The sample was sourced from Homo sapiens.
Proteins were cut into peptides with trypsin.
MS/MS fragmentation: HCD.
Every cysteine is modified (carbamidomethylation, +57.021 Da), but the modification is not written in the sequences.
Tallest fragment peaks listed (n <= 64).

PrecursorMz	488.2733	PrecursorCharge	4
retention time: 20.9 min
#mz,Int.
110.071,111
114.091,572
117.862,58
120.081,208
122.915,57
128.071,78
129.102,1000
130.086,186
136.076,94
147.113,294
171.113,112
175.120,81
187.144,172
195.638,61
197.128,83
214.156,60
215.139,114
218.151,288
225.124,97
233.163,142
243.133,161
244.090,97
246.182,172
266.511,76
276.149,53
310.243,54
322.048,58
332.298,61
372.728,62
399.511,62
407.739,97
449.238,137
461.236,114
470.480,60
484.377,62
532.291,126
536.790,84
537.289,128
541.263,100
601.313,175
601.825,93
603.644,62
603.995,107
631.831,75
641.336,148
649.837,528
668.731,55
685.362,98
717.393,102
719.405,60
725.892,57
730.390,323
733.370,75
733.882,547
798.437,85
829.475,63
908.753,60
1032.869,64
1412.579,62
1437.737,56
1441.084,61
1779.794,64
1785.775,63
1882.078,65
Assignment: (+42.01)-VTIKPAPETEKRPQDAK, confident, 99%
Monoisotopic mass: 1949.0582 Da
Matched intensity: 53%
From protein: Complement C3 (C3, P01024)
Protein positions: 1365-1381
Organism: Homo sapiens
Measured neutral mass: 1949.064 Da
Stretches of unproven order: V1-T2, T9-P13, Q14-D15
Fragment ions:
m/z 114.091: a1
m/z 129.102: y1-H2O
m/z 130.086: y1-NH3
m/z 147.113: y1
m/z 215.139: a2
m/z 218.151: y2
m/z 225.124: b2-H2O
m/z 243.133: b2
m/z 461.236: y4
m/z 532.291: y14^3
m/z 536.790: y9^2
m/z 541.263: y5-NH3
m/z 601.313: y10^2
m/z 641.336: y11-NH3^2
m/z 649.837: y11^2
m/z 685.362: y12^2
m/z 733.882: y13^2